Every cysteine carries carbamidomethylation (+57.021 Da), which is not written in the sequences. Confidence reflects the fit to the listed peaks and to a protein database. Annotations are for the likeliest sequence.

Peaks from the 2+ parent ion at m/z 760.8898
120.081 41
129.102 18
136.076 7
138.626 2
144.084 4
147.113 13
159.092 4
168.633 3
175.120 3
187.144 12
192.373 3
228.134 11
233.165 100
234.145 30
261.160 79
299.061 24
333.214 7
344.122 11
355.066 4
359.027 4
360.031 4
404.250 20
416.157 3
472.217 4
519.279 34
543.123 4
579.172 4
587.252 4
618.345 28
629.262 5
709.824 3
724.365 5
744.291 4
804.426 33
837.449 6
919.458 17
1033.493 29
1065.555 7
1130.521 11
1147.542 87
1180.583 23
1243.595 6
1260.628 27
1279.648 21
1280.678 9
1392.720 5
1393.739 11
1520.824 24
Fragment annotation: Imm-F at 120.081, y1-H2O at 129.102, y1 at 147.113, Imm-W at 159.092, internal-IN at 228.134, a2 at 233.165, y2 at 234.145, b2 at 261.160, y3 at 333.214, internal-NND at 344.122, y4 at 404.250, internal-NDW at 416.157, internal-WVDA at 472.217, y5 at 519.279, y6 at 618.345, y7 at 804.426, y8 at 919.458, y9 at 1033.493, y10-NH3 at 1130.521, y10 at 1147.542, y11-NH3 at 1243.595, y11 at 1260.628
What it could be:
  LFINNDWVDAVSK (prob. 99%)
Mods: none | Theoretical neutral mass: 1519.7671 Da | Mass error: -1.3 ppm | Intensity explained: 75% | From protein: Aldehyde dehydrogenase X, mitochondrial-like isoform X1 (LOC113497199, A0A7E5VVR5) | Organism: Trichoplusia ni | Neutral mass: 1519.765 Da | Residues whose order the peaks leave open: L1-F2

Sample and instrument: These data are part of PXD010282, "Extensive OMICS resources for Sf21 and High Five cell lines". Species listed for the study: Spodoptera frugiperda and Trichoplusia ni. Conditions of this sample: strain: High Five; material: cells; extract: tryptic peptides, high pH reversed-phase prefractionated; method: MaxQuant Andromeda peak list, HCD FTMS. Proteolysis: trypsin. Where isotope peaks gave a fragment's charge, it was converted to its singly charged m/z.